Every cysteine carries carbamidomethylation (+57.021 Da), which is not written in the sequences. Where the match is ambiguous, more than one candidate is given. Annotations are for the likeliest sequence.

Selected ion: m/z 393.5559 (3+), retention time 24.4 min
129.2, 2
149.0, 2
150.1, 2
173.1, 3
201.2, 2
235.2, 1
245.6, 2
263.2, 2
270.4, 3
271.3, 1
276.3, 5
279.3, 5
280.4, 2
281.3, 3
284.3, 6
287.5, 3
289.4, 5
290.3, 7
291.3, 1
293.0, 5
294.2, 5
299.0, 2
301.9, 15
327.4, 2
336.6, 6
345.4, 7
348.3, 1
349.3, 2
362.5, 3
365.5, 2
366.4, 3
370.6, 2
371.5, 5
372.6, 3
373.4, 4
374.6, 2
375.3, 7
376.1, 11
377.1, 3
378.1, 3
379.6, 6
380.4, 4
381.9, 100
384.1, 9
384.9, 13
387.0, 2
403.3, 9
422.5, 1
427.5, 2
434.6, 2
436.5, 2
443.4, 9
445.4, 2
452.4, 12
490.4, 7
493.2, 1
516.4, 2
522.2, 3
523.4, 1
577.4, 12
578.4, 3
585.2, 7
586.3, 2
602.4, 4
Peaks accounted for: [(290.3, "y2 +TR[Methyl]"), (403.3, "y3 +L"), (490.4, "y4 +S"), (577.4, "y5 +S"), (289.4, "y5^2"), (452.4, "y8^2 +PTQ"), (516.4, "y9^2 +K"), (276.3, "b2 +FK"), (373.4, "b3 +P"), (602.4, "b5 +TQ"), (301.9, "b5^2"), (443.4, "y8-H2O^2"), (578.4, "y5+i")]
Possible sequences:
* FKPTQSSLTR[Methyl] (prob. 0.99)
Chemical formula: C52H87N15O16
Calculated monoisotopic mass: 1177.6455 Da
Precursor error: +0.3 ppm
Share of listed intensity explained: 26%
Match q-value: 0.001
Protein match: Zinc finger protein 638 (ZNF638, Q14966)
Species: Homo sapiens
Precursor neutral mass: 1177.646 Da

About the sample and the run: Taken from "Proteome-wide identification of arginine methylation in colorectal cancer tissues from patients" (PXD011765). Source organism: Homo sapiens. Recorded for this sample: material: colon tumour tissue, pooled from 10 patients; clinical group: colorectal cancer stage II and III. Proteins were digested with trypsin. Fragment spectra were generated by CID and measured on LTQ Orbitrap Velos. Expect fragment mass errors of up to 0.5 m/z.